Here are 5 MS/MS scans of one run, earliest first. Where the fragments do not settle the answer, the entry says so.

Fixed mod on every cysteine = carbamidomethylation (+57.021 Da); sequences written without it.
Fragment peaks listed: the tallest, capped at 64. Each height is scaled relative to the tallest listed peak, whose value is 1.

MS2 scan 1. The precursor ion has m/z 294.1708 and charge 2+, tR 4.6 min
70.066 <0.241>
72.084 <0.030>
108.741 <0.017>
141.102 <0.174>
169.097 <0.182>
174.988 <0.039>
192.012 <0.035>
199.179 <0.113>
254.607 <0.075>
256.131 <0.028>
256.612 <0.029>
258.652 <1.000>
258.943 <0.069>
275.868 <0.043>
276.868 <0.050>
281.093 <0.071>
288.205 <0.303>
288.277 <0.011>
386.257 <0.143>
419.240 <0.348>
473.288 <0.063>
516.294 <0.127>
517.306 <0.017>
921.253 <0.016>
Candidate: no peptide assigned

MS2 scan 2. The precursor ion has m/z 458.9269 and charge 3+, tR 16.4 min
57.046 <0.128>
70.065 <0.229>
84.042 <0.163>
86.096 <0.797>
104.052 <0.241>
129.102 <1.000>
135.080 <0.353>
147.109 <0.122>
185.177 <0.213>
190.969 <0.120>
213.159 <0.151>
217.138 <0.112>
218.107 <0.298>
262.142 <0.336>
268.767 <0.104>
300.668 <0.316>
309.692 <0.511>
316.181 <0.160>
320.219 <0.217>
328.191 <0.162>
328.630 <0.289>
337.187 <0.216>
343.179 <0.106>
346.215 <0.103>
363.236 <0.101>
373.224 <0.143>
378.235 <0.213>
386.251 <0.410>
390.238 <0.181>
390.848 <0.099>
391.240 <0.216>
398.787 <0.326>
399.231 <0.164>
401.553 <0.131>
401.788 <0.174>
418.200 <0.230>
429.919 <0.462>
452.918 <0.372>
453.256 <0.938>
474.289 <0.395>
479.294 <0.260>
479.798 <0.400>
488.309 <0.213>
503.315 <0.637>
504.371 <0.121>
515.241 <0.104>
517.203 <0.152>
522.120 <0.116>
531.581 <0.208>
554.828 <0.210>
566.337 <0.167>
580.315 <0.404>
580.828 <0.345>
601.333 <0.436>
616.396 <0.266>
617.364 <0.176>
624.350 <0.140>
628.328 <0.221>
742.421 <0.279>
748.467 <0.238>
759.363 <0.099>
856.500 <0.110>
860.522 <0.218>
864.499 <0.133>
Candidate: SKSDPIMLLKDK [almost certain, 99%]
Species: Equus caballus
What each peak is: 70.065 -> imm(P); 86.096 -> imm(L/I); 104.052 -> imm(M); 129.102 -> y1-H2O; 147.109 -> y1; 262.142 -> y2; 390.238 -> y3; 418.200 -> b4; 452.918 -> prec-H2O³⁺; 453.256 -> prec-NH3³⁺; 479.294 -> y8²⁺; 503.315 -> y4; 515.241 -> b5; 580.315 -> y10²⁺; 616.396 -> y5; 628.328 -> b6; 759.363 -> b7; 860.522 -> y7

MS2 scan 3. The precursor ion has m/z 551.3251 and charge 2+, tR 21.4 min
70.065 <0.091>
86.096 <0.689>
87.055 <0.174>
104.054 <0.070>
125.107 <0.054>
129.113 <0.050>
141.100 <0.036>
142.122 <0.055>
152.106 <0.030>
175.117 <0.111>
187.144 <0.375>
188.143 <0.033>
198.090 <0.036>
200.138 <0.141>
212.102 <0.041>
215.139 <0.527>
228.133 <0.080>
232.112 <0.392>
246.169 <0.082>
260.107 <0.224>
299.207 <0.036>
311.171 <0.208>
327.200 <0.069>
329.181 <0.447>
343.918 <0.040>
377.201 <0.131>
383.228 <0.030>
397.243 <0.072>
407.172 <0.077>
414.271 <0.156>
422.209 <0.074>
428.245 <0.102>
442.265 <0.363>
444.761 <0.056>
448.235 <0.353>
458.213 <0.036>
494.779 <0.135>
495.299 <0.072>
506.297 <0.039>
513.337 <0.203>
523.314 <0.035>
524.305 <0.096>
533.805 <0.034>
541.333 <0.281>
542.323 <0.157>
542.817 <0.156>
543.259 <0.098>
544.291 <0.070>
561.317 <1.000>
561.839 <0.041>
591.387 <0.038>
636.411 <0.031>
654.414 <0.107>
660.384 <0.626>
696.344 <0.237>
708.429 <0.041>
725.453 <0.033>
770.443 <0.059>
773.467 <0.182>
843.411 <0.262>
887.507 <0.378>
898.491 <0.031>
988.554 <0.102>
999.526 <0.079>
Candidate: LTNLVIAMAR [almost certain, 99%]
Species: Equus caballus
What each peak is: 86.096 -> imm(L/I); 87.055 -> imm(N); 104.054 -> imm(M); 129.113 -> imm(R); 175.117 -> y1; 187.144 -> a2; 200.138 -> NL-CO internal; 215.139 -> b2; 228.133 -> NL internal; 311.171 -> b3-H2O; 327.200 -> NLV internal; 329.181 -> b3; 377.201 -> y3; 414.271 -> a4; 442.265 -> b4; 448.235 -> y4; 494.779 -> y9²⁺; 513.337 -> a5; 523.314 -> b5-H2O; 524.305 -> b5-NH3; 541.333 -> b5; 542.323 -> prec-H2O²⁺; 542.817 -> prec-NH3²⁺; 544.291 -> y5-NH3; 561.317 -> y5; 636.411 -> b6-H2O; 654.414 -> b6; 660.384 -> y6; 708.429 -> b7-NH3; 725.453 -> b7; 773.467 -> y7; 887.507 -> y8; 988.554 -> y9

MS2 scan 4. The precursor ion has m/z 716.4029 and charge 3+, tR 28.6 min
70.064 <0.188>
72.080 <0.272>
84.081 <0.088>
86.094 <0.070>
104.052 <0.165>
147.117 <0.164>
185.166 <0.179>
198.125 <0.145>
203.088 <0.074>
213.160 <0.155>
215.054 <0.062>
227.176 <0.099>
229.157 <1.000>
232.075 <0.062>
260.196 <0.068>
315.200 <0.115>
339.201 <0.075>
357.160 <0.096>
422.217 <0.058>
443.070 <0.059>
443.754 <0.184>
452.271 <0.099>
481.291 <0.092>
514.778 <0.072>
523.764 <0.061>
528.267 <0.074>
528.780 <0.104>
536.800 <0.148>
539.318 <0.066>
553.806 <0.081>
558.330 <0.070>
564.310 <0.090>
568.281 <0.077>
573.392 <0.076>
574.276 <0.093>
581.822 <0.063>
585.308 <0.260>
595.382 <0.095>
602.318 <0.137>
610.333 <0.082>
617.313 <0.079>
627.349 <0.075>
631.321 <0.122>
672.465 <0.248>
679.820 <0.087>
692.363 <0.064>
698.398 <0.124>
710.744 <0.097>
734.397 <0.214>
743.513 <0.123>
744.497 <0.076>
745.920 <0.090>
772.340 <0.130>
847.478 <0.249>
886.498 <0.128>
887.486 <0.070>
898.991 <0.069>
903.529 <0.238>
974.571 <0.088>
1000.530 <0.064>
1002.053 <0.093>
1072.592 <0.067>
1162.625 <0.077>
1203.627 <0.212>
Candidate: SKVSVVGTGAVGMACAVSILLK [highly likely, 90%]
Species: Equus caballus
What each peak is: 72.080 -> imm(V); 84.081 -> imm(K-NH3); 86.094 -> imm(L/I); 104.052 -> imm(M); 198.125 -> b2-H2O; 260.196 -> y2; 315.200 -> b3; 443.754 -> b10²⁺; 452.271 -> y8²⁺; 573.392 -> y5; 581.822 -> y11²⁺; 672.465 -> y6; 743.513 -> y7; 745.920 -> y15²⁺; 886.498 -> b10; 903.529 -> y8; 974.571 -> y9; 1162.625 -> y11

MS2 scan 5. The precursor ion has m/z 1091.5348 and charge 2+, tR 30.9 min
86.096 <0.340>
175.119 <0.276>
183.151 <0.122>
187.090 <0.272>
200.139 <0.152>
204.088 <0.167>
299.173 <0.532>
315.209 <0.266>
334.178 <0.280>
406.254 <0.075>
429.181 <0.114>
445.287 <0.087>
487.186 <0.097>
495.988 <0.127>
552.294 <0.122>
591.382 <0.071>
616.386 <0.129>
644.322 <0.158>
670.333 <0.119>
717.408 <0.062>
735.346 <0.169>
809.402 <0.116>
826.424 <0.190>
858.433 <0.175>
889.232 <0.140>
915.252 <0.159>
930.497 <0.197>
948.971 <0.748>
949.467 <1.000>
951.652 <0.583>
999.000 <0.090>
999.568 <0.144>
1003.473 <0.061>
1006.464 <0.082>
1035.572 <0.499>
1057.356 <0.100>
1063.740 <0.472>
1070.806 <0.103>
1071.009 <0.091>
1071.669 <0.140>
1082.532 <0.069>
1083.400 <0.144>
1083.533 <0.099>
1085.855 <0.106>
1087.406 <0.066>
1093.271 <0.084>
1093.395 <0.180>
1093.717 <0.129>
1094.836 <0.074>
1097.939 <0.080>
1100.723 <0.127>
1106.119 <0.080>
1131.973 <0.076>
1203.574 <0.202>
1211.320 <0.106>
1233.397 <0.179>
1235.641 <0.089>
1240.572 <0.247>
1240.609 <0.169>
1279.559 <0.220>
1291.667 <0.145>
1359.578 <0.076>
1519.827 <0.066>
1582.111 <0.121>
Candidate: unassigned

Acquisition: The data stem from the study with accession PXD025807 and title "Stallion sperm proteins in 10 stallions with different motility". Derived from Equus caballus. Sample conditions: material: spermatozoa; method: reversed-phase UHPLC, positive ESI, Q-TOF, auto MS/MS, label-free. The proteins were cleaved with trypsin. Fragmentation = CID.